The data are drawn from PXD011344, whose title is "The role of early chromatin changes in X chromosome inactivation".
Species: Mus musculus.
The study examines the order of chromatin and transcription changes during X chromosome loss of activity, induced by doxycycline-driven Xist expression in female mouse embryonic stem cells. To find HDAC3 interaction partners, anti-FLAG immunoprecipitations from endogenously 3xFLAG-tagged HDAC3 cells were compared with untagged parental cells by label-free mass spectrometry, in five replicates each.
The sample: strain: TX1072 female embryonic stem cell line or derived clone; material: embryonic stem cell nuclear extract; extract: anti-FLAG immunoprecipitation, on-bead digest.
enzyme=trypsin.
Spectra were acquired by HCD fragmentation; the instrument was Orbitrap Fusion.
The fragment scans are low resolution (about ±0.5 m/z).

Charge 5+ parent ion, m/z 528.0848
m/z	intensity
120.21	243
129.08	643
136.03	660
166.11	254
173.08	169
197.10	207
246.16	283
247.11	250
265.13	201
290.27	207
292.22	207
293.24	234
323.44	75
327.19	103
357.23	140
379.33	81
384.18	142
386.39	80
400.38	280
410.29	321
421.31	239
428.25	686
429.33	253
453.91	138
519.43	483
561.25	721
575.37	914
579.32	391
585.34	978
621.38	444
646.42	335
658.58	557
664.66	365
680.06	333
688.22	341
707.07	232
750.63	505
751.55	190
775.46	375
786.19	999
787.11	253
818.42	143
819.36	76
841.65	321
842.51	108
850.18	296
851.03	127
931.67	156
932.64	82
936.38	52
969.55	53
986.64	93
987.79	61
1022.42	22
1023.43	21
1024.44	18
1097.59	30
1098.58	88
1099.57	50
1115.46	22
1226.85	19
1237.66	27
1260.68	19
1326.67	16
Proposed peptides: {"RLGTFAEYQASWKEQKKPLEAR": 0.99}
Modifications: none
Theoretical neutral mass: 2635.3871 Da
Explained intensity: 65%
Bonds covered: 15 of 21
Protein: Protein Shroom2 (Shroom2, A2ALU4)
Residues: 907-928
Protein's organism: Mus musculus
Observed mass: 2635.388 Da
Residues whose order the peaks leave open: R1-G3, P18-E20, A21-R22
Ions assigned:
120.21	243	immonium F
129.08	643	a1
136.03	660	immonium Y
166.11	254	?
173.08	169	?
197.10	207	?
246.16	283	y2
247.11	250	?
265.13	201	?
290.27	207	?
292.22	207	?
293.24	234	y5(2+)
323.44	75	?
327.19	103	b3
357.23	140	y3-18 or y6(2+)
379.33	81	?
384.18	142	?
386.39	80	?
400.38	280	a4
410.29	321	b4-18
421.31	239	y7(2+)
428.25	686	b4
429.33	253	b4+i
453.91	138	?
519.43	483	?
561.25	721	?
575.37	914	b5
579.32	391	?
585.34	978	y5
621.38	444	y15(3+)
646.42	335	b6
658.58	557	?
664.66	365	y16(3+)
680.06	333	?
688.22	341	y17(3+)
707.07	232	y11(2+)
750.63	505	y12(2+)
751.55	190	?
775.46	375	b7
786.19	999	y13(2+)
787.11	253	?
818.42	143	?
819.36	76	?
841.65	321	y7
842.51	108	y7+i
850.18	296	y14(2+)
851.03	127	?
931.67	156	y15(2+)
932.64	82	?
936.38	52	?
969.55	53	y8
986.64	93	?
987.79	61	?
1022.42	22	y17-18(2+)
1023.43	21	?
1024.44	18	?
1097.59	30	?
1098.58	88	y9
1099.57	50	y9+i
1115.46	22	?
1226.85	19	y10
1237.66	27	?
1260.68	19	?
1326.67	16	?